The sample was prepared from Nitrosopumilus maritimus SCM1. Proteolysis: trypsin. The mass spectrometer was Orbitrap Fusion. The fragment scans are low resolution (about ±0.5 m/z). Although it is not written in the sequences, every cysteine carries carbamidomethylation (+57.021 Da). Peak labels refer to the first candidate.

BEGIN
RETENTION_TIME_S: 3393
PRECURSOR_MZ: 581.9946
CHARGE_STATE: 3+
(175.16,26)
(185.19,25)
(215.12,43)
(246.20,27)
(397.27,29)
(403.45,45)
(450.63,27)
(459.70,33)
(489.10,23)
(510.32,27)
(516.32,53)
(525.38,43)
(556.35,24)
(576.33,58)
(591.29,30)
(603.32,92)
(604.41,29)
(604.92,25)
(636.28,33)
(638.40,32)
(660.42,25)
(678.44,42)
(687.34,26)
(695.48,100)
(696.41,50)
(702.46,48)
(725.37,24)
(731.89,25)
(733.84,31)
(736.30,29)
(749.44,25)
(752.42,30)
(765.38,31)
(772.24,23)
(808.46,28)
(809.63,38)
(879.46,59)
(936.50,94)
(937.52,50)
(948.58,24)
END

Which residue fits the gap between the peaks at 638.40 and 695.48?
Peak-to-peak difference 57.08; matches glycine (G), residue mass 57.02.

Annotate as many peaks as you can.
246.20 y2 +VK | 591.29 y5 +MDV | 678.44 y6 +S | 765.38 y7 +S | 879.46 y9 +GG | 936.50 y10 +G | 638.40 b6 | 695.48 b7 +G | 660.42 y6-H2O | 525.38 b5 or y11++ | 808.46 y17++ or b8 | 576.33 p-H2O+++ | 696.41 b7 13C | 937.52 y10 13C

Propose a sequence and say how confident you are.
{"KPSVLIGLGGGSSMDVVK": "99%"}

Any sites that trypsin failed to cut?
Missed cleavages: none.

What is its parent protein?
Iron-containing alcohol dehydrogenase (Nmar_1110, A9A4M8), residues 75 to 92.

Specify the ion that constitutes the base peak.
m/z 695.48 corresponds to b7, i.e. the first 7 residues (KPSVLIG), charge 1+.